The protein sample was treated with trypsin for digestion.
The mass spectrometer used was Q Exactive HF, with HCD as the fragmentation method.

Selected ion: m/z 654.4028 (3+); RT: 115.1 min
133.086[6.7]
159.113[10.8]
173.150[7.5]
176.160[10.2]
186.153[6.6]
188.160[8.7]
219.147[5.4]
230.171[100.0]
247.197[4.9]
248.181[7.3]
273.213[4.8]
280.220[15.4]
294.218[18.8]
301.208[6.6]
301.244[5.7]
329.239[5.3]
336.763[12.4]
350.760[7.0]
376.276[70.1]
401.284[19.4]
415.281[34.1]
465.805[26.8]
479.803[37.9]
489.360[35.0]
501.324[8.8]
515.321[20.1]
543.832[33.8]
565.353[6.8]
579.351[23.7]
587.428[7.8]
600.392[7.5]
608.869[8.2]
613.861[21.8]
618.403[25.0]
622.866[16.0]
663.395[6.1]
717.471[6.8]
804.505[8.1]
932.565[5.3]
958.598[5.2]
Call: [+229.1629]-K[+229.1629]LEEAGASVELK[+229.1629]
Match probability: 99%
Modified residues: a TMT 6/10/11-plex tag on the N-terminus, a TMT 6/10/11-plex tag on K1 and a TMT 6/10/11-plex tag on K12; Formula: C79[13C]12H156N17[15N]3O26; Theoretical neutral mass: 1960.1813 Da; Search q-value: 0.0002; Measured neutral mass: 1960.187 Da; Residues whose order the peaks leave open: none
Peak assignments: 376.276 (y1) | 489.360 (y2) | 618.403 (y3) | 717.471 (y4) | 804.505 (y5) | 932.565 (y7) | 587.428 (b1) | 294.218 (b1++) | 350.760 (b2++) | 415.281 (b3++) | 958.598 (b4) | 479.803 (b4++) | 515.321 (b5++) | 543.832 (b6++) | 579.351 (b7++) | 622.866 (b8++) | 600.392 (y3-H2O) | 613.861 (b8-H2O++) | 663.395 (b9-H2O++) | 230.171 (whole tag)